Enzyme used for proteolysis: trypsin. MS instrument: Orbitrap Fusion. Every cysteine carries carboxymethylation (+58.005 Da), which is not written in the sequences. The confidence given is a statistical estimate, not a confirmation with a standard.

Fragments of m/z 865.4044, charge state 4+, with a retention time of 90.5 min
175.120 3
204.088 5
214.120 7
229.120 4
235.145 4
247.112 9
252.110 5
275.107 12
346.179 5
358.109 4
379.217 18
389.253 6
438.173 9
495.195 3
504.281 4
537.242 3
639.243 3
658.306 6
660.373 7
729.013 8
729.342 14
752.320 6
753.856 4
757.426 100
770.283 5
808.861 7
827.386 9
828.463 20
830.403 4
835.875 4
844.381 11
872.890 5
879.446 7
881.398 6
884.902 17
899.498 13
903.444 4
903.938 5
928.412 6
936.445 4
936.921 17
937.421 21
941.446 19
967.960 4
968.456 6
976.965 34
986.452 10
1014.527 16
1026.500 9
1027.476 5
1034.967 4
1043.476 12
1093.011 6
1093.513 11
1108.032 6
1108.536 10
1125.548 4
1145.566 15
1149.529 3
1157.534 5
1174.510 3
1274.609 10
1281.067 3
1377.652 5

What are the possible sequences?
NHEEEMKEFSNQLAGQVNVEMDAAPGVDLTR (prob. 0.99)

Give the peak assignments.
[(175.120, "y1+"), (214.120, "VN internal"), (229.120, "VE internal"), (252.110, "b2+"), (379.217, "y7++"), (389.253, "y3+"), (504.281, "y4+"), (639.243, "b5+"), (660.373, "y6+"), (729.013, "b19+++"), (729.342, "b19+++ iso1"), (752.320, "b12++"), (757.426, "y7+"), (770.283, "b6+"), (808.861, "b13++"), (828.463, "y8+"), (835.875, "b14-NH3++"), (844.381, "b14++"), (872.890, "b15++"), (899.498, "y9+"), (928.412, "b16-NH3++"), (936.921, "b16++"), (937.421, "b16++ iso1"), (986.452, "b17++"), (1014.527, "y10+"), (1034.967, "b18-NH3++"), (1043.476, "b18++"), (1093.011, "b19++"), (1093.513, "b19++ iso1"), (1145.566, "y11+"), (1157.534, "b20++"), (1274.609, "y12+")]

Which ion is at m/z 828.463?
m/z 828.463 is identified as y8+, representing the last 8 residues (APGVDLTR), charge 1+.

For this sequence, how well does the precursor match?
The expected m/z is 865.4042, making the error +0.2 ppm.